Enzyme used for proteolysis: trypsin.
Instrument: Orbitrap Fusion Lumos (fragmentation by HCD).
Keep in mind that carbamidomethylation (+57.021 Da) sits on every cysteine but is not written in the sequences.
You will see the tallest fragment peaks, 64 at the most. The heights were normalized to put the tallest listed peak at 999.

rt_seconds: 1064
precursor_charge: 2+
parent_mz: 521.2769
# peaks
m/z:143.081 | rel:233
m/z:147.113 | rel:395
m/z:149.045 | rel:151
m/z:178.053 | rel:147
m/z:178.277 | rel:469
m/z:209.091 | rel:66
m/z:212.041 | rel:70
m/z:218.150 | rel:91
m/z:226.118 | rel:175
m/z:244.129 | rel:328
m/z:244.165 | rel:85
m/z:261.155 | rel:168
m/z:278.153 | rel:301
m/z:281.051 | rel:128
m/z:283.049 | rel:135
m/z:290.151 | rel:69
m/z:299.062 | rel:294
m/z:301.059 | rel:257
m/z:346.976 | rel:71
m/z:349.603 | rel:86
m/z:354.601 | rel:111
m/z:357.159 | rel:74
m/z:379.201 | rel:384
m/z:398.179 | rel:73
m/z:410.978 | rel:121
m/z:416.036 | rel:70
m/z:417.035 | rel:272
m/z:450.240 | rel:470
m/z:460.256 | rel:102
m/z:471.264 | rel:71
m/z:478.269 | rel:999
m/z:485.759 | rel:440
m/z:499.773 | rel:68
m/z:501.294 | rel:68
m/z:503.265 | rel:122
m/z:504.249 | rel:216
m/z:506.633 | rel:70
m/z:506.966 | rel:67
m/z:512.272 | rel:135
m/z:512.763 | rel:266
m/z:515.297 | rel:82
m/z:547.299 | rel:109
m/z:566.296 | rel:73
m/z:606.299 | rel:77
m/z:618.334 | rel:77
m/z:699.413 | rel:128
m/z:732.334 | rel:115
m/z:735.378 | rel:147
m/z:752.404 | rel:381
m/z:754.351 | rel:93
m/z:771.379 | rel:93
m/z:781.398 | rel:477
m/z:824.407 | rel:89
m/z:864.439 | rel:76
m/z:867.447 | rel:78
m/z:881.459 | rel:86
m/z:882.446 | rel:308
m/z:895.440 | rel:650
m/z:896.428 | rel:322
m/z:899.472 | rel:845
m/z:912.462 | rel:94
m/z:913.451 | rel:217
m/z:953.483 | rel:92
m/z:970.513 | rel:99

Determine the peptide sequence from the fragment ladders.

The precursor at m/z 521.2769, charge 2+, has a neutral mass of 1040.539 Da.

The y-ion series, read from the C-terminus, with a start of 19.018 (water plus a proton):
y1 147.113: +128.095 = K
y2 261.155: +114.042 = N
y ion 752.404: +491.249 = an unread stretch
y ion 899.472: +147.068 = F
y ion 970.513: +71.041 = A
From the last y ion to the whole peptide (MH+): 71.03 = A

b series, N-terminal end first, starting from the mass of a proton (1.007):
b2 143.081: +142.074 = a mass that would fit A + A
b3 290.151: +147.070 = F
b5 547.299: +257.148 = tentatively E + K, or R + T, order unknown
b6 618.334: +71.035 = A
b7 781.398: +163.064 = Y
b8 895.440: +114.042 = N
Gap from the last b ion to MH+ - H2O: 128.10 = K

These steps get as far as AAF{257.148}AYNK, leaving the gaps open.

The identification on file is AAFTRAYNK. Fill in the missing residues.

257.148 = TR (calculated 257.149)
Calculated mass 1040.540 Da; observed 1040.539 Da.

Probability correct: 99%
Fragment matches: b2 143.081, y1 147.113, y2-17 244.129, y2 261.155, b3 290.151, y7^2 450.240, y8^2 485.759, precursor-18^2 512.272, precursor-17^2 512.763, b5 547.299, b6 618.334, y6-17 735.378, y6 752.404, b7 781.398, a8 867.447, y7-18 881.459, y7-17 882.446, b8 895.440, y7 899.472, y8-17 953.483, y8 970.513